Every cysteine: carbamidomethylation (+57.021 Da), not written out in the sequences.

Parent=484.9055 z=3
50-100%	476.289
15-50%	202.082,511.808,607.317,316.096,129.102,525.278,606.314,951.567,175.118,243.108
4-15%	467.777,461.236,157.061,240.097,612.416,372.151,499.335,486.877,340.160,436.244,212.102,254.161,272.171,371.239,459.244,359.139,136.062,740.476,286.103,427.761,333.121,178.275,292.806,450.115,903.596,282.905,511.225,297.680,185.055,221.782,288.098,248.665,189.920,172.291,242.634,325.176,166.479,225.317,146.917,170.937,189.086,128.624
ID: SNMAPNQLKLT[Phospho]R, 99%
Modifications: phosphorylation on T11 | Formula: C57H102N19O21PS | Calculated monoisotopic mass: 1451.6956 Da | Matched intensity: 51% | Neutral mass: 1451.695 Da
Identified fragments:
175.118 y_1
185.055 b_2-NH3
202.082 b_2
212.102 internal-PN
243.108 internal-NQ
316.096 b_3-NH3
333.121 b_3
340.160 internal-PNQ
371.239 y_3-H3PO4
427.761 y_7-H3PO4++
476.289 y_8-H3PO4++
499.335 y_4-H3PO4
511.808 y_9-H3PO4++
525.278 y_8++
612.416 y_5-H3PO4
740.476 y_6-H3PO4
951.567 y_8-H3PO4

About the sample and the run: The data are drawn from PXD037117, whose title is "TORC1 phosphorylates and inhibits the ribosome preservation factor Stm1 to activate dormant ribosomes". Species listed for the study: Saccharomyces cerevisiae and Homo sapiens. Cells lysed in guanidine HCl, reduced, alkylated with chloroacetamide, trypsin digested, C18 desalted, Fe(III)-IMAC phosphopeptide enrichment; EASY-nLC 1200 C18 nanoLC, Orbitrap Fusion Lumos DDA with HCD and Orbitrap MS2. Sample conditions: extract: phosphopeptides (Fe(III)-IMAC enrichment). The data come from Orbitrap Fusion Lumos.